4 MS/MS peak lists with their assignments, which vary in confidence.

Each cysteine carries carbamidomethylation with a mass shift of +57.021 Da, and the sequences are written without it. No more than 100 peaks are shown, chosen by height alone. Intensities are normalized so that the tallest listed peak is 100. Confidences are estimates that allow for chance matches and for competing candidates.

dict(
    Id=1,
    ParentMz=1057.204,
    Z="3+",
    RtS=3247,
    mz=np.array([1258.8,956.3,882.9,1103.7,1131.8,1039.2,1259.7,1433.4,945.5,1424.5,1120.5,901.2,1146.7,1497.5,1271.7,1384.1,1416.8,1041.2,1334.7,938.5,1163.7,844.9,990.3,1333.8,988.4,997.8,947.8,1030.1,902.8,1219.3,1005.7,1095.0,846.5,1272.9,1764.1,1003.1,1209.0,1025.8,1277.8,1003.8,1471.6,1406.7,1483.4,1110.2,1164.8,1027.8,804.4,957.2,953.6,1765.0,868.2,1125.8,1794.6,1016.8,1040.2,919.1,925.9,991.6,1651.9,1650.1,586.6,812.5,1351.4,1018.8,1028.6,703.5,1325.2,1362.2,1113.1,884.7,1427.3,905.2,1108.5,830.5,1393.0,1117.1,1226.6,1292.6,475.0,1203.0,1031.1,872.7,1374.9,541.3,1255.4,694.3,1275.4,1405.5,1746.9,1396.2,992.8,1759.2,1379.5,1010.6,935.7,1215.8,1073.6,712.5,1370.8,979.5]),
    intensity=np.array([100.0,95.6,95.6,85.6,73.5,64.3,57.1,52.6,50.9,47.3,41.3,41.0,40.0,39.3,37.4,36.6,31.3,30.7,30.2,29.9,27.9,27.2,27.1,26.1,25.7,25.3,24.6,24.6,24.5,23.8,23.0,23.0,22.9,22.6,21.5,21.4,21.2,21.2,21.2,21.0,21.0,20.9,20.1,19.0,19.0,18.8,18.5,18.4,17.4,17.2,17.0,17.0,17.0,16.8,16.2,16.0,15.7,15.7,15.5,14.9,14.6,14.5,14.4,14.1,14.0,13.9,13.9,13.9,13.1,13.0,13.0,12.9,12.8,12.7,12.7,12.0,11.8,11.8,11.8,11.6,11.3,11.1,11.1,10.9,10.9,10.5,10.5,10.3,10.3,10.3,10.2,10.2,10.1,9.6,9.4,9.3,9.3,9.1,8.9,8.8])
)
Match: FAN[+0.9840]AVVINKDSVFPNSDSFLTGQTNVVER - uncertain, 40%; FANAVVINKDSVFPNSDSFLTGQTNVVER as its M+1 isotope - outside chance, 10%
Annotation (first sequence): b8-H2O = 812.5, b8 = 830.5, y16²⁺ = 882.9, y17²⁺ = 956.3, y18²⁺ = 1005.7, b19²⁺ = 1027.8, b10 = 1073.6, b24²⁺ = 1277.8, y24²⁺ or y12-NH3 = 1333.8, b25²⁺ = 1334.7, b26²⁺ = 1384.1, b13 = 1406.7

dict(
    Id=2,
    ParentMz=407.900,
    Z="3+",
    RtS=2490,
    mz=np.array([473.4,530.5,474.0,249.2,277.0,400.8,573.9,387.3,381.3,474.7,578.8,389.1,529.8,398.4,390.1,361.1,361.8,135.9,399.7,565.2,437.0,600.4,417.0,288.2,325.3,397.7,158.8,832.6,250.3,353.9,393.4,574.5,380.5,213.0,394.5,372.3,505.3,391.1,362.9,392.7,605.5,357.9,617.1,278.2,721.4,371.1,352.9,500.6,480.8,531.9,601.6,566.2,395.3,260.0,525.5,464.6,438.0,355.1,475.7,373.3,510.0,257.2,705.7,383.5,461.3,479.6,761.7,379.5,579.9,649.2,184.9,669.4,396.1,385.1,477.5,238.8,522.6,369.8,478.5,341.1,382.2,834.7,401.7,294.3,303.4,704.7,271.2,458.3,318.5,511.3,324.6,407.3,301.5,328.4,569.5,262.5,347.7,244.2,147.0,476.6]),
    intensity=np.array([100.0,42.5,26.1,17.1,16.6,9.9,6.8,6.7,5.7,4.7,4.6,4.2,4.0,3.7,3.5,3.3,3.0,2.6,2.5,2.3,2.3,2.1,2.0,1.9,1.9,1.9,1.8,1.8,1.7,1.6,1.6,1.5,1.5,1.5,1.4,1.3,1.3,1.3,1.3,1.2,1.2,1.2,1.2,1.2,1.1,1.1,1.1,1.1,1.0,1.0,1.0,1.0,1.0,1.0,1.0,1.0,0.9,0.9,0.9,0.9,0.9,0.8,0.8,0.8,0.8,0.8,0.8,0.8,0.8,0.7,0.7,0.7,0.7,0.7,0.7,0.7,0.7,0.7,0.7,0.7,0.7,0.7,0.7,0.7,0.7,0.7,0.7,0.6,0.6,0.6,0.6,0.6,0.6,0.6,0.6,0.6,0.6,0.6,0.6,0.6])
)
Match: unknown

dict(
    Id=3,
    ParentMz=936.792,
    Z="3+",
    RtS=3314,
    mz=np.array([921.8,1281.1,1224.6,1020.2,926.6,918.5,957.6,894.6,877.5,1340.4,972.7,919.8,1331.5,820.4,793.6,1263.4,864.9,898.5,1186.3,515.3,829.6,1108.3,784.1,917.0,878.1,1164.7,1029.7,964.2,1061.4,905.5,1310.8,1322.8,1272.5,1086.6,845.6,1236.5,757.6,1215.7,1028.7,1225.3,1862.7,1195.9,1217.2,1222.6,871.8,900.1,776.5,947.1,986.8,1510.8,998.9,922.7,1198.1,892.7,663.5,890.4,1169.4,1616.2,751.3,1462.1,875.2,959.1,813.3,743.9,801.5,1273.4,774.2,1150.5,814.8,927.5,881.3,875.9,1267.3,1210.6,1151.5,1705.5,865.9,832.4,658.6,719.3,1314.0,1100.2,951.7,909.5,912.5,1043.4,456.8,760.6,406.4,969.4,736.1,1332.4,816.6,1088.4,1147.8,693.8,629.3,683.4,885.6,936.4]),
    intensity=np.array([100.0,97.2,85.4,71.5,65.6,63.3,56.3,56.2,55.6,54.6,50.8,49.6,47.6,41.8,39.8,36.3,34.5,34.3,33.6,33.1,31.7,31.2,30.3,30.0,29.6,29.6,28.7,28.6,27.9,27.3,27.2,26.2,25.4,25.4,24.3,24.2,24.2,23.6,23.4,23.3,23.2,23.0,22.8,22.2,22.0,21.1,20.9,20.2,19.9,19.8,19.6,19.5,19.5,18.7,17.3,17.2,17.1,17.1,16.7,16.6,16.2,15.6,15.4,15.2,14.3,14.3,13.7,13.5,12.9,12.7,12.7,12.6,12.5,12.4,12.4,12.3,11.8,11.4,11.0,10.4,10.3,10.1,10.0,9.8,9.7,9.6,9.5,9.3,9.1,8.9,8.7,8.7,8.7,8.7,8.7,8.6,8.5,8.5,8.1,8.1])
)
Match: RQETVEDVPCGN[+0.9840]TVAMVGLDQFITK - favoured, 75%
Annotation: b4 = 515.3, b15²⁺ = 829.6, y7 = 864.9, y7 13C = 865.9, y16²⁺ = 878.1, y8 = 921.8, y8 13C = 922.7, y17²⁺ = 926.6, b8 = 957.6, b18-H2O²⁺ = 964.2, b19²⁺ = 1029.7, y21²⁺ = 1147.8, y22²⁺ = 1198.1, b22-H2O²⁺ = 1215.7, b22²⁺ = 1224.6, b23-H2O²⁺ = 1272.5, b23²⁺ = 1281.1, b24-H2O²⁺ = 1322.8, b24²⁺ = 1331.5

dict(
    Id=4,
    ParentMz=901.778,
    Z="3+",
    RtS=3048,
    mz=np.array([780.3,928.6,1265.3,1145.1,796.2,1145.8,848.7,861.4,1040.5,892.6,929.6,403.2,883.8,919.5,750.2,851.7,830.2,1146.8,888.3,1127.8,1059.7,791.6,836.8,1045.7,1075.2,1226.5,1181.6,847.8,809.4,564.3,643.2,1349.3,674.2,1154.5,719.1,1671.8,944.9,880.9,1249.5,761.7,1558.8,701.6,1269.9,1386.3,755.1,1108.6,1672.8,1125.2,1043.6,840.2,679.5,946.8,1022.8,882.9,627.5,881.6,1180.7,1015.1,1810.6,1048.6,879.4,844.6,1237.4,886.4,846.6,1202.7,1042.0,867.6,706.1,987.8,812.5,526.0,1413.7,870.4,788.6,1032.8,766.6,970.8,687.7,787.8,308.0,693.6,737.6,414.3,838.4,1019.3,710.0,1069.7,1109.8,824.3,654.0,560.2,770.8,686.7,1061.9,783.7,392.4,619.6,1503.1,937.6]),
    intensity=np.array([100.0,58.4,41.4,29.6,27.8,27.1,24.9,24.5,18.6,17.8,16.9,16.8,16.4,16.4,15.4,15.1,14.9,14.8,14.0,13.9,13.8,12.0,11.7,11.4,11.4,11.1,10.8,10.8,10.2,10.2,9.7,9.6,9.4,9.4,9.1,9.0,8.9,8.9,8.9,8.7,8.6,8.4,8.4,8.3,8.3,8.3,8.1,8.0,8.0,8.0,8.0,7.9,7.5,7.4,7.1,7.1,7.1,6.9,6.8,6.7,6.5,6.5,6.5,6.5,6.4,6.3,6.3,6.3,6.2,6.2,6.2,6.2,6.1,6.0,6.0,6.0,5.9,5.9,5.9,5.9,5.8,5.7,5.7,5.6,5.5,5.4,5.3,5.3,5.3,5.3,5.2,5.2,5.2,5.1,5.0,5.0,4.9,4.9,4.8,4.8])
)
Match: ETM[+15.9949]KN[+0.9840]AGVPTVPGSDGLLQSTEEAVR - favoured, 80%
Annotation: y15²⁺ or b16²⁺ = 780.3, y7 = 791.6, b17²⁺ = 836.8, b8 = 848.7, y8 = 919.5, y18²⁺ = 928.6, y9 = 1032.8, y10-H2O or b11-H2O = 1127.8, y10 or b11 = 1145.8, y11 = 1202.7, y24²⁺ = 1237.4, b25²⁺ = 1265.3, b16 or y15 = 1558.8

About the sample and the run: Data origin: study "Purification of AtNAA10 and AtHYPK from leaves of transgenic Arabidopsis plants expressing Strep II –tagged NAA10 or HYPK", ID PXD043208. The sample analysed here came from Arabidopsis thaliana. The peptides result from digestion with trypsin. Fragmentation: CID; instrument: Q Exactive HF. MS2 resolution: low (0.5 m/z tolerance).